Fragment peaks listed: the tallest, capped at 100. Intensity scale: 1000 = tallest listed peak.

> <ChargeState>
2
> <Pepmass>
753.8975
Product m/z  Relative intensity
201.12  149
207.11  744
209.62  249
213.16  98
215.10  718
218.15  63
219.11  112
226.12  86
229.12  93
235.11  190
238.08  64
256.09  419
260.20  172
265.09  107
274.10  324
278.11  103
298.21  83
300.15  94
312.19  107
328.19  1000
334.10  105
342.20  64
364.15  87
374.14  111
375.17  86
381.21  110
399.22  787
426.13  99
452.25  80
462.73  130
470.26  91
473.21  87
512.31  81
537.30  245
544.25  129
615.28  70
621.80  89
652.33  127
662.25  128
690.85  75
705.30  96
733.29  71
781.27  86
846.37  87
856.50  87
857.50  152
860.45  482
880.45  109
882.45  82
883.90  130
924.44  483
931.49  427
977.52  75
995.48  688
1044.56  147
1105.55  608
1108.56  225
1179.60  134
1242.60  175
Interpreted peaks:
218.15 y2 +AK
381.21 y3 +Y
452.25 y4 +A
924.44 y8
462.73 y8^2
995.48 y9 +A
1108.56 y10 +I
1179.60 y11 +A
215.10 b2 +DV
328.19 b3 +L
399.22 b4 +A
512.31 b5 +I
201.12 y2-NH3
860.45 y8-CH4SO
931.49 y9-CH4SO
298.21 int. LAI
374.14 int. PEM(+15.99)
473.21 int. PEM(+15.99)V
Proposed peptide: DVLAIAPEM(+15.99)VAYAK
ID confidence: almost certain, 99%
Also possible: none
Modifications: oxidation on M9; Molecular formula: C68H111N15O21S; Calculated monoisotopic mass: 1505.7800 Da; Error: +0.3 ppm; Intensity explained: 48%; Cleavages seen: 8 of 13; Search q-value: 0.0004; Order not fixed by the main ion series: D1-V2, P7-V10, A13-K14

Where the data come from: The study covers Synechococcus sp. and Picosynechococcus sp. PCC 7002. APEX2 proximity labelling was used to map the thylakoid lumen proteome of the cyanobacterium Synechococcus sp. PCC 7002. Biotinylated proteins from cells expressing lumen-targeted PsbU-APEX2 were compared with those from cells expressing cytoplasmic GFP-APEX2 (two independent samples each) by label-free proteomics. In vivo biotin-phenol/H2O2 labelling, bead-beating lysis in RIPA buffer, streptavidin bead enrichment, on-bead trypsin digestion, STAGE-tip desalting; nanoLC on BEH C18 with a 160 min gradient, Q Exactive HF-X top-12 DDA; MaxQuant LFQ. Peptides were produced with trypsin as the protease. The mass spectrometer used for acquisition was Q Exactive HF-X. Where isotope peaks gave a fragment's charge, it was converted to its singly charged m/z.